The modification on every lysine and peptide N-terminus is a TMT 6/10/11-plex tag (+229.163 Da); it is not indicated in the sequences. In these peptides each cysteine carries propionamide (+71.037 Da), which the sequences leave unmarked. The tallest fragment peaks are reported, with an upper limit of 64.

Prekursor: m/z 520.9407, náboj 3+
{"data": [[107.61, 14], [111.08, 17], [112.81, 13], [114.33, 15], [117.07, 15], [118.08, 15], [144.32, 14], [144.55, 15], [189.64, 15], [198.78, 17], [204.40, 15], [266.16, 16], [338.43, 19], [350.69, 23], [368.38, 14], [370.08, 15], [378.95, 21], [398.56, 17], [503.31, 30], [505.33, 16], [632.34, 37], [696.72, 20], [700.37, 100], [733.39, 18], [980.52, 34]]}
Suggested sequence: SSVETQPAEEVR - probable
Theoretical neutral mass: 1559.7994 Da | Precursor error: +0.6 ppm | Matched intensity: 38% | Bonds covered: 4 of 11 | Protein match: Band 4.1-like protein 2 (Epb41l2, O70318) | Protein positions: 152-163
Peak labels: y6 2+ 350.69, b3 503.31, b4 632.34, y6 700.37, b5 733.39

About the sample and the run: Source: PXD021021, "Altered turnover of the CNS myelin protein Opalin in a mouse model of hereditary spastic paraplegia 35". The sample was sourced from Mus musculus. Sample conditions: material: brain myelin; mixed conditions: wild type and FA2H knockout at 6, 13 and 17 months. Enzymatic digestion was performed using trypsin. Instrument for these spectra: LTQ Orbitrap Velos. Fragments with a clear isotope pattern were recalculated as singly charged ions.